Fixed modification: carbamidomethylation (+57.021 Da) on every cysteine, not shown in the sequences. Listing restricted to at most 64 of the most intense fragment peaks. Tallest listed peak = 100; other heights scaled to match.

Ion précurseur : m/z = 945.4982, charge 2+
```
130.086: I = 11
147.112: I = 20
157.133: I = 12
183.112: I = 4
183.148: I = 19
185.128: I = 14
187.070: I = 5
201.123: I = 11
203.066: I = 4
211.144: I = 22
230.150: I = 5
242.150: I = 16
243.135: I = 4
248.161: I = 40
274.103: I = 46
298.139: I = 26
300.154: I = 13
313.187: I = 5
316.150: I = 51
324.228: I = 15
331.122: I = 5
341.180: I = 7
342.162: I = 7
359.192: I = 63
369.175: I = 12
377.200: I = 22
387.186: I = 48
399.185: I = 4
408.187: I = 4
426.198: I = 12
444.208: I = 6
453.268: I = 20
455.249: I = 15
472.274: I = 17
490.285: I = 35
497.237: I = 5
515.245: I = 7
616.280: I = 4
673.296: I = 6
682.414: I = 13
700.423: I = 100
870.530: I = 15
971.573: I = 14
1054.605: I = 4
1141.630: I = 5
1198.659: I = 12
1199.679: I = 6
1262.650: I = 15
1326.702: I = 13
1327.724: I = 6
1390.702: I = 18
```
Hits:
1. LSDALGAGSM[Oxidation]TGLPIIETK (very strong, 99%)
PTMs: oxidation on M10
Error: +0.1 ppm
Share of listed intensity explained: 85%
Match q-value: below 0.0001
Annotated peaks: 130.09 (y1-NH3); 147.11 (y1); 157.13 (internal-AL-CO); 183.11 (b2-H2O); 183.15 (internal-LP-CO); 185.13 (internal-AL); 187.07 (internal-DA); 201.12 (b2); 203.07 (internal-SD); 211.14 (internal-LP); 230.15 (y2-H2O); 242.15 (internal-ALG); 243.14 (internal-IE); 248.16 (y2); 274.10 (internal-SDA); 298.14 (b3-H2O); 300.15 (internal-DAL); 313.19 (internal-ALGA); 316.15 (b3); 324.23 (internal-LPI); 359.19 (y3-H2O); 369.18 (b4-H2O); 377.20 (y3); 387.19 (b4); 453.27 (internal-PIIE); 472.27 (y4-H2O); 490.29 (y4); 682.41 (y6-H2O); 700.42 (y6); 870.53 (y8); 971.57 (y9); 1054.61 (y10-CH4SO); 1198.66 (y12-CH4SO); 1262.65 (y12)

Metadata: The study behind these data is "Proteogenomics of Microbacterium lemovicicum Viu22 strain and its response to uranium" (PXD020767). The material is from Microbacterium sp. LEw-1055. Sample conditions: strain: Viu22. Cleaved with trypsin. Mass spectrometer used: Q Exactive HF.